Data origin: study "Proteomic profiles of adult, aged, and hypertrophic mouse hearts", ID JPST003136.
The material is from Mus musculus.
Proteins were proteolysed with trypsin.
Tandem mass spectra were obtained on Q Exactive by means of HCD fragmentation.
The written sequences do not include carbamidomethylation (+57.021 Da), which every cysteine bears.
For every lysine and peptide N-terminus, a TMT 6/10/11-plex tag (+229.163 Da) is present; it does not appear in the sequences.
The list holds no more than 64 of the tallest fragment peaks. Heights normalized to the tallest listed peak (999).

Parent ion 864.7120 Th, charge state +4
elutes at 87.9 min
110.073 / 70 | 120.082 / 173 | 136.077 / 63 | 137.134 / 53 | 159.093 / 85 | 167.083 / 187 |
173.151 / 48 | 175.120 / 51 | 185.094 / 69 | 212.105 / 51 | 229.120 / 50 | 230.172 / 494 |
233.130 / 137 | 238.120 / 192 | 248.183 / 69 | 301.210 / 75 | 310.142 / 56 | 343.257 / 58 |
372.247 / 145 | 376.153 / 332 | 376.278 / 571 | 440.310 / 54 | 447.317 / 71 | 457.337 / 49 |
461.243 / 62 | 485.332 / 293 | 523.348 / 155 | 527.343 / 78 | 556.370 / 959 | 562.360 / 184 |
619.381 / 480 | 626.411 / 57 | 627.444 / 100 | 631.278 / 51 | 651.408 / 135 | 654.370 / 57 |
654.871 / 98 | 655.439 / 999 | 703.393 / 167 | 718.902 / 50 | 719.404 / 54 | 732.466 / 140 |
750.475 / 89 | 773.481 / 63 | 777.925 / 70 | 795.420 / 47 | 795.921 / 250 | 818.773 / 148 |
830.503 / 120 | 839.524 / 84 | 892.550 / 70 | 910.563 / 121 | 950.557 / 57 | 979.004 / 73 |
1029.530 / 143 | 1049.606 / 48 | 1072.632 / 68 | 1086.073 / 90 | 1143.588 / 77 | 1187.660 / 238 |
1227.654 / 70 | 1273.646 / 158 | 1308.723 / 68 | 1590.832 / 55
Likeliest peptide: AAIAVPSAPYDITCLESFRDSMVLGWK 99%
Modified residues: only the fixed ones; Calculated mass: 3454.8035 Da; Precursor error: +4.5 ppm; Bond coverage: 17 of 26; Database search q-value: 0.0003
Explained peaks:
376.278,y1
562.360,y2
619.381,y3
732.466,y4
1049.606,y7
777.925,y11(2+)
979.004,y14(2+)
1029.530,y15(2+)
1086.073,y16(2+)
1143.588,y17(2+)
1273.646,y19(2+)
301.210,b1
372.247,b2
485.332,b3
556.370,b4
655.439,b5
839.524,b7
910.563,b8
892.550,b8-H2O
457.337,a3
627.444,a5
167.083,int. PS-H2O
185.094,int. PS
229.120,int. DI
376.153,int. PYD
631.278,int. PSAPYD
120.082,imm F
136.077,imm Y
159.093,imm W
230.172,whole tag